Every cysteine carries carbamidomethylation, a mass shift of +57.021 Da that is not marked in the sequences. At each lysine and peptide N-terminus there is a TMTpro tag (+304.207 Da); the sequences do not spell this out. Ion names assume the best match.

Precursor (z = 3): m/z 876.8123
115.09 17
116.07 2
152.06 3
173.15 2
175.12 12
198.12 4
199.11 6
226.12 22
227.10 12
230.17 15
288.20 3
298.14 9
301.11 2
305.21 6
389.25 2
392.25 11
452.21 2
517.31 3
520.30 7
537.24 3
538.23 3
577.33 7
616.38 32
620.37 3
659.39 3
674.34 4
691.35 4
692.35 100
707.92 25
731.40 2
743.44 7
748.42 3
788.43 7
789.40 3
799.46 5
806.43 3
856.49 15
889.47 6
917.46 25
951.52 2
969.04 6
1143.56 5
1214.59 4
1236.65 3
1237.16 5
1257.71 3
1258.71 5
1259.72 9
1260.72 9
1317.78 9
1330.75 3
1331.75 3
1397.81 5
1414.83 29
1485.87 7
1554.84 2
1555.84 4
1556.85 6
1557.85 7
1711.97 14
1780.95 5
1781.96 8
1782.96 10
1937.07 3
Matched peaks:
692.35  b4
616.38  y5
1414.83  y10
707.92  y10^2
917.46  b6
226.12  int PQ
856.49  y13^2
1711.97  y13
175.12  y1
227.10  int PE
392.25  b1
1317.78  y9
298.14  int PEA
520.30  b2
1485.87  y11
577.33  b3
788.43  y7
743.44  y11^2
889.47  a6
305.21  intact tag
969.04  y15^2
199.11  int PE-28
799.46  int PPKGD
1143.56  b8
1397.81  y10-17
198.12  int PQ-28
1214.59  b9
674.34  b4-18
789.40  b5
1937.07  y15
659.39  y9^2
517.31  y4
288.20  y2
731.40  y6
452.21  int PQPE
301.11  int QGD
389.25  y3
Likeliest peptide: SQGDPQPEAPPKGDVQTIR
ID confidence: confident
Close rivals: none
Chemical formula: C101[13C]14H188N28[15N]4O37; Calculated monoisotopic mass: 2627.4164 Da; Bonds covered: 16 of 18; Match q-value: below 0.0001; Residues the ladder does not order: P7-E8, P11-K12

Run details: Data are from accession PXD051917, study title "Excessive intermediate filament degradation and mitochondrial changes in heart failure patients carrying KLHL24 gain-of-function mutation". Biological source: Homo sapiens. The proteins were cleaved with trypsin. Instrument: Orbitrap Exploris 480, HCD.